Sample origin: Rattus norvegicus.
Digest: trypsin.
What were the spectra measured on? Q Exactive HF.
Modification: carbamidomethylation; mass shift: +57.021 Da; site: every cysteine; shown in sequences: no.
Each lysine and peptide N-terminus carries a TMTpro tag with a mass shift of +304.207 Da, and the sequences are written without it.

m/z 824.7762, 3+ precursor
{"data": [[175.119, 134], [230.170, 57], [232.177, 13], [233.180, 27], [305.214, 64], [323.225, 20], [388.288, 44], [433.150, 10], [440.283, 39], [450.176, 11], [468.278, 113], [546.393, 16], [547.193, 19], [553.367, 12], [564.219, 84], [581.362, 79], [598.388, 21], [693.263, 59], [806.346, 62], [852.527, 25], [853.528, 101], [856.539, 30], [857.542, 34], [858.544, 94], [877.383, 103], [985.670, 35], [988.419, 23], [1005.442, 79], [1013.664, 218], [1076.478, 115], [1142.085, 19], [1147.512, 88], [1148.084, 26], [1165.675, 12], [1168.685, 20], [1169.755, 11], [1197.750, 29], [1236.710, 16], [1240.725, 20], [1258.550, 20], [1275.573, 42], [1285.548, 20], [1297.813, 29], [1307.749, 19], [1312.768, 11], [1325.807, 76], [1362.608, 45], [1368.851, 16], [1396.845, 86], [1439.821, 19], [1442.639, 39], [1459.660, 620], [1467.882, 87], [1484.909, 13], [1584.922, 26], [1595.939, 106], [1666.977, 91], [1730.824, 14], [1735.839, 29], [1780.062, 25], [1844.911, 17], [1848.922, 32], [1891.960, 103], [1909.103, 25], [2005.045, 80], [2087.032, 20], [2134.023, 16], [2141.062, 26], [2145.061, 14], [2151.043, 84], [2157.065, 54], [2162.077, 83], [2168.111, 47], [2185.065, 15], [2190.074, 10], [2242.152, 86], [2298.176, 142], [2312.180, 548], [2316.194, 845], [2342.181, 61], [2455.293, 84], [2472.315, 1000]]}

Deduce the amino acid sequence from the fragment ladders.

The precursor's neutral mass is 2471.307 Da, given m/z 824.7762 and charge 3+.

In the y series, reading runs from the C-terminus and begins at water plus a proton (19.018):
y1 175.119: +156.101 = R
y3 450.176: +275.057 = perhaps C(+57.02) + D (order unknown)
y4 564.219: +114.043 = N
y5 693.263: +129.044 = E
y6 806.346: +113.083 = L/I
y7 877.383: +71.037 = A
y8 1005.442: +128.059 = Q
y9 1076.478: +71.036 = A
y10 1147.512: +71.034 = A
y11 1275.573: +128.061 = Q
y12 1362.608: +87.035 = S
y13 1459.660: +97.052 = P
y14 1891.960: +432.300 = K(+304.21)
y15 2005.045: +113.085 = L/I
Interval from the last y ion to the full peptide (MH+): 467.27 = Y with the terminal +304.21

b series (read from the N-terminus; start 1.007, a proton):
b1 468.278: +467.271 = Y with the terminal +304.21
b2 581.362: +113.084 = L/I
b3 1013.664: +432.302 = K(+304.21)
b5 1197.750: +184.086 = perhaps P + S (order unknown)
b6 1325.807: +128.057 = Q
b7 1396.845: +71.038 = A
b8 1467.882: +71.037 = A
b9 1595.939: +128.057 = Q
b10 1666.977: +71.038 = A
b11 1780.062: +113.085 = L/I
b12 1909.103: +129.041 = E

Partial sequence: YLKPSQAAQALEN<275.057>R. Leu and Ile weigh the same, so both are written L.

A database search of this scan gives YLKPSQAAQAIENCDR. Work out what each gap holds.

275.057 = C[Carbamidomethyl]D (calculated 275.058)
Peptide mass: 2471.309 Da (calculated).

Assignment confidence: 99%
Marked peaks: {"175.119": "y1", "305.214": "cleaved tag", "433.150": "y3-NH3", "440.283": "a1", "450.176": "y3", "468.278": "b1", "546.393": "int. LK", "547.193": "y4-NH3", "553.367": "a2", "564.219": "y4", "581.362": "b2", "693.263": "y5", "806.346": "y6", "877.383": "y7", "985.670": "a3", "988.419": "y8-NH3", "1005.442": "y8", "1013.664": "b3", "1076.478": "y9", "1147.512": "y10", "1169.755": "a5", "1197.750": "b5", "1258.550": "y11-NH3", "1275.573": "y11", "1297.813": "a6", "1325.807": "b6", "1362.608": "y12", "1368.851": "a7", "1396.845": "b7", "1442.639": "y13-NH3", "1459.660": "y13", "1467.882": "b8", "1595.939": "b9", "1666.977": "b10", "1780.062": "b11", "1891.960": "y14", "1909.103": "b12", "2005.045": "y15", "2472.315": "precursor"}